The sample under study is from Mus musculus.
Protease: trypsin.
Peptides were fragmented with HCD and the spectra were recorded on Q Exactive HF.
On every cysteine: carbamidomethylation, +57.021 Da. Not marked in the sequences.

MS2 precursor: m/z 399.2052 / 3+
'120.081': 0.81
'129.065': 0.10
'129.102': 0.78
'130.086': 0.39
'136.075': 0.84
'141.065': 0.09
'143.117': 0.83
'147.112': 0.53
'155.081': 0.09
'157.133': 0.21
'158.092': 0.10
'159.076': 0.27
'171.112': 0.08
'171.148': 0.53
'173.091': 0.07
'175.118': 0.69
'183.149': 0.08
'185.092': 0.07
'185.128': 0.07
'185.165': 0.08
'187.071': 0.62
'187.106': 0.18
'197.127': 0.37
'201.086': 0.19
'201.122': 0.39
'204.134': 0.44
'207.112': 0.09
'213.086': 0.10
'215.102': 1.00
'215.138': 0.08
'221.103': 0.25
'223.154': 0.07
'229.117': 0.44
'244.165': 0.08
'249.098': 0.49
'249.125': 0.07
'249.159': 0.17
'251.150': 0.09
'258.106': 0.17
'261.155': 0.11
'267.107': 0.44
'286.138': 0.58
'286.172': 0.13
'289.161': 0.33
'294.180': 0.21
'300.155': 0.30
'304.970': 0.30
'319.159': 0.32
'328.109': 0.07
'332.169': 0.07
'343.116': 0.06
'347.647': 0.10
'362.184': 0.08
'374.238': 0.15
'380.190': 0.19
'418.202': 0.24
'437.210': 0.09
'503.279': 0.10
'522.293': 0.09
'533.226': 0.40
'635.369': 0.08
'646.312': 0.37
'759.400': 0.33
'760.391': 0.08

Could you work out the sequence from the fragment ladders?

The precursor sits at m/z 399.2052 with charge 3+, so the neutral mass is 1194.594 Da.

Stepping through the y ions from the C-terminus, beginning from water plus a proton (19.018):
y1 175.118: +156.100 = R
y2 289.161: +114.043 = N
y3 418.202: +129.041 = E
y4 533.226: +115.024 = D
y5 646.312: +113.086 = L/I
y6 759.400: +113.088 = L/I
From the final y ion to the whole peptide (MH+): 436.20 = an unassigned stretch

The b-ion series, read from the N-terminus, with a start of 1.007 (one proton):
b2 171.112: +170.105 = a mass that would fit A + V, or G + L/I
b3 300.155: +129.043 = E
b4 437.210: +137.055 = H

These steps get as far as [170.105]EHLLDENR, leaving the gaps open. Mass does not tell L from I, so L stands for either.

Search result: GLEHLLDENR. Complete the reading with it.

Gap 170.105 -> GL (170.106)
Peptide mass: 1194.599 Da (calculated).

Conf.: near certain
Interpreted peaks:
| m/z | ion |
|---|---|
| 143.117 | a2 |
| 158.092 | y1-NH3 |
| 171.112 | b2 |
| 175.118 | y1 |
| 289.161 | y2 |
| 300.155 | b3 |
| 362.184 | LEH-H2O internal |
| 380.190 | LEH internal |
| 418.202 | y3 |
| 437.210 | b4 |
| 533.226 | y4 |
| 646.312 | y5 |
| 759.400 | y6 |
| 760.391 | b7-H2O |